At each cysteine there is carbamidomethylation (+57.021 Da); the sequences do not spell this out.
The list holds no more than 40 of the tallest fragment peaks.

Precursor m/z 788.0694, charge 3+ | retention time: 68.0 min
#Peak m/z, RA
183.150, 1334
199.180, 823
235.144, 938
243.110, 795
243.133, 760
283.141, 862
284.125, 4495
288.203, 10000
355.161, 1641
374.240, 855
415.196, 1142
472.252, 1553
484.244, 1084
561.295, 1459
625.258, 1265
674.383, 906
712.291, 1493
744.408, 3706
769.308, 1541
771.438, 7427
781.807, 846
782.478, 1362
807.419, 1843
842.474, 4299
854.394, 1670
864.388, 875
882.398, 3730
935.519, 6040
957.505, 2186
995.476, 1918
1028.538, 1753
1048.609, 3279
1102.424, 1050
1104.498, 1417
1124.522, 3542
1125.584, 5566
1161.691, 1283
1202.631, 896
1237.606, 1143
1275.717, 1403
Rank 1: GISDDHSGIIELPADAPIGTDIR
Confidence in the match: secure
PTMs: none
Formula: C101H164N28O37
Calculated mass: 2361.1812 Da
Precursor error: +2.2 ppm
Share of listed intensity explained: 63%
Backbone bonds with an ion: 14 of 22
Order not fixed by the main ion series: G1-H6, G19-D21, I22-R23
Matched peaks: internal IE 243.133, internal PAD 284.125, y2 288.203, b4-H2O 355.161, internal PIGTD 484.244, y5 561.295, b6 625.258, y6 674.383, b7 712.291, b8 769.308, y7 771.438, y8 842.474, b9-H2O 864.388, b9 882.398, y9 957.505, b10 995.476, y10 1028.538, b11 1124.522, y11 1125.584, b12 1237.606

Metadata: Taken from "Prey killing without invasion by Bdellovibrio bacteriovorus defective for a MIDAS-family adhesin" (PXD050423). Sample details: organism: Escherichia coli prey with Bdellovibrio bacteriovorus predator; strain: B. bacteriovorus HD100 Δbd0875 on E. coli S17-1; material: empty bdelloplasts enriched by Percoll gradient; genotype: predator deletion of bd0875 (MIDAS adhesin). The protease used was trypsin. The fragmentation method was HCD, and the measurements were made on Q Exactive.